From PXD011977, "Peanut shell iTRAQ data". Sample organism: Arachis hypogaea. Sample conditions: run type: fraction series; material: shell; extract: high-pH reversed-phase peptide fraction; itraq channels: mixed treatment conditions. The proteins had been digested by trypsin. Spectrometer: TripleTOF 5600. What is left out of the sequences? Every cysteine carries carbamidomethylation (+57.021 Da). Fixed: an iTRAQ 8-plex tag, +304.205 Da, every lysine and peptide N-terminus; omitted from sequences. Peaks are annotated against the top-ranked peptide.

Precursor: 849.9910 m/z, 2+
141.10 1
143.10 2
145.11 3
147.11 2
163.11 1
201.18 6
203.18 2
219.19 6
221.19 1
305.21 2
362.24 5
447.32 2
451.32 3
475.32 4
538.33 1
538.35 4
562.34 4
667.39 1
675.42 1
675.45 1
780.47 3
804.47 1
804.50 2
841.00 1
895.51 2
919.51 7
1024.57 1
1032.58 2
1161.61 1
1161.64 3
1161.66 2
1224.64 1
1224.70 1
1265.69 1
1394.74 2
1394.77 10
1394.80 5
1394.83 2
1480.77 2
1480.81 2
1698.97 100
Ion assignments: 305.21 = cleaved tag; 362.24 = b1+; 447.32 = a2+; 451.32 = y1+; 475.32 = b2+; 538.35 = y2+; 562.34 = b3+; 667.39 = y3+; 780.47 = y4+; 804.47 = b5+; 841.00 = parent-H2O++; 895.51 = y5+; 919.51 = b6+; 1032.58 = b7+; 1161.64 = b8+; 1698.97 = parent+
Best candidate: GLSLEDIESK (0.99)
PTMs: only the fixed ones
Chemical formula: C60[13C]14H127N17[15N]2O25
Matched intensity: 71%